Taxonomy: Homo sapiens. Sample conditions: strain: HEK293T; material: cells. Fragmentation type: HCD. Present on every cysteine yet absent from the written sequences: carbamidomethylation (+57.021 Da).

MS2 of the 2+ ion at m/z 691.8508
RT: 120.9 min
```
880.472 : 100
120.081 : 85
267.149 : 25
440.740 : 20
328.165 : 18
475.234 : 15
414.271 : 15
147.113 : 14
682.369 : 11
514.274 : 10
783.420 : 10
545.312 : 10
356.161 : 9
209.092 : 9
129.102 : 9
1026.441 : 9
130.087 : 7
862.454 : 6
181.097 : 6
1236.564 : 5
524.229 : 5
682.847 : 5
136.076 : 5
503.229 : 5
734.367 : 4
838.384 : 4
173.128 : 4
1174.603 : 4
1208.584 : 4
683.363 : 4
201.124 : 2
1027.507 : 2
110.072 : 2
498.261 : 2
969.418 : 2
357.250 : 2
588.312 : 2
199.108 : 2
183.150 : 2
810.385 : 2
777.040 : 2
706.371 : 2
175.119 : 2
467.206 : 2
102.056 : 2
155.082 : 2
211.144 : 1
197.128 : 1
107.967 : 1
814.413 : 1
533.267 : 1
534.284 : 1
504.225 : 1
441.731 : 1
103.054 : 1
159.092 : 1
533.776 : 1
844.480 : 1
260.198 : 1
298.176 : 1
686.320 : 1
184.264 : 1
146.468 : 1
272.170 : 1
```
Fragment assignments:
147.113,y1 +K
260.198,y2 +I
357.250,y3 +P
414.271,y4 +G
545.312,y5 +M
682.369,y6 +H
783.420,y7 +T
880.472,y8 +P
440.740,y8^2
514.274,y9^2 +F
1174.603,y10 +F
209.092,b2 +[Gln->pyro-Glu]-QP
356.161,b3 +F
503.229,b4 +F
838.384,b7 +PTH
1026.441,b9 +MG
129.102,y1-18
130.087,y1-17
862.454,y8-18
181.097,a2
328.165,a3
475.234,a4
682.847,precursor-18^2
155.082,int. GP
183.150,int. PI-28
199.108,int. PT
211.144,int. PI
467.206,int. PTHM
524.229,int. PTHMG
110.072,immonium H
120.081,immonium F
Top candidate: [Gln->pyro-Glu]-QPFFPTHMGPIK
Confidence in the match: high, 99%
Formula: C67H95N15O15S | Calculated monoisotopic mass: 1381.6853 Da | Precursor mass error: +1.3 ppm | Matched intensity: 82% | Cleavages seen: 10 of 11